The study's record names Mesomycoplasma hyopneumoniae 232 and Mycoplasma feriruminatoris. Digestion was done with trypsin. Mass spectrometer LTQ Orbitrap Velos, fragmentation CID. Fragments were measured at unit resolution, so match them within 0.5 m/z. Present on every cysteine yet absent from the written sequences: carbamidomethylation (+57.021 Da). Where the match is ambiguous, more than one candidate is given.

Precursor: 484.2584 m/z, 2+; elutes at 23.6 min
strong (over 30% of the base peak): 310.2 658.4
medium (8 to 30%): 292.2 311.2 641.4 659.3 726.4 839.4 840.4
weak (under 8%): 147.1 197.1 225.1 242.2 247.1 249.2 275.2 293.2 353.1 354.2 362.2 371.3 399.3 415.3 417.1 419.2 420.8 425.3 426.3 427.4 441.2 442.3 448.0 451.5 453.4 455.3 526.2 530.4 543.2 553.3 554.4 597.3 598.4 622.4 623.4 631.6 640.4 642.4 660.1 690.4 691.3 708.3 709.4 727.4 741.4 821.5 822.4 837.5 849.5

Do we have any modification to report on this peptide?
The answer is no.

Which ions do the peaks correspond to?
310.2 [y2]; 597.3 [y5]; 726.4 [y6]; 839.4 [y7]; 371.3 [b3]; 658.4 [b6]; 292.2 [y2-H2O]; 708.3 [y6-H2O]; 640.4 [b6-H2O]; 641.4 [b6-NH3]; 598.4 [y5 isotope]; 642.4 [b6-NH3 isotope]; 659.3 [b6 isotope]; 727.4 [y6 isotope]; 840.4 [y7 isotope]

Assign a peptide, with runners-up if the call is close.
KLEATDYK 99%

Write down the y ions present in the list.
y2, y5, y6 and y7.

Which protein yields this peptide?
Uncharacterized protein (mhp537, Q600B9, Mesomycoplasma hyopneumoniae), residues 277 to 284.

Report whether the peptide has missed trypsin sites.
1, on the C-terminal side of K1.

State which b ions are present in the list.
b3 and b6.